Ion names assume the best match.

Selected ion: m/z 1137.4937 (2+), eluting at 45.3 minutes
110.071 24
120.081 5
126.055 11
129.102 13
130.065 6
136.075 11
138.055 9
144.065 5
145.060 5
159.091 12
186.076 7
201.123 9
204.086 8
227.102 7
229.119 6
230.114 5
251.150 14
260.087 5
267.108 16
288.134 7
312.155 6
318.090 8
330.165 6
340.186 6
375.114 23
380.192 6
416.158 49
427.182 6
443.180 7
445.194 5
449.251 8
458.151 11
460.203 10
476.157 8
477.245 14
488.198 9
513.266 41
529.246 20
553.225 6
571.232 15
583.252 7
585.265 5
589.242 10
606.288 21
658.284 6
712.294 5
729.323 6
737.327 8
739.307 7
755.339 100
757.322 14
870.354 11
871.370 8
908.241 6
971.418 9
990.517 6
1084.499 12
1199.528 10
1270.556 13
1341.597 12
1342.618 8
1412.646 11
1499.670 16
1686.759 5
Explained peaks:
416.158 y3
529.246 y4
658.284 y5
755.339 y6
870.354 y7
971.418 y8
1084.499 y9
1199.528 y10
1270.556 y11
1341.597 y12
1412.646 y13
1499.670 y14
145.060 b2
260.087 b3
375.114 b4
488.198 b5
589.242 b6
737.327 y6-H2O
571.232 b6-H2O
757.322 b7-H2O
460.203 a5
201.123 internal DL-CO
227.102 internal PE
229.119 internal DL
230.114 internal SAA
251.150 internal LH
267.108 internal HE
288.134 internal TW
312.155 internal DLT-H2O
318.090 internal SDD
330.165 internal DLT
340.186 internal PEL
380.192 internal ELH
443.180 internal TDPE
445.194 internal DDLT
477.245 internal PELH
606.288 internal PELHE
110.071 immonium H
159.091 immonium W
Top hit: GSDDLTWSAAADLTDPELHEM, high, 99%
PTMs: none
Formula: C96H144N24O38S
Precursor error: -2.9 ppm
Matched intensity: 71%
Bonds covered: 17 of 20
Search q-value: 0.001

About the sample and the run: This sample is of Diaphorina citri origin. No protease was used to prepare these peptides. The mass spectrometer used for acquisition was Orbitrap Fusion Lumos.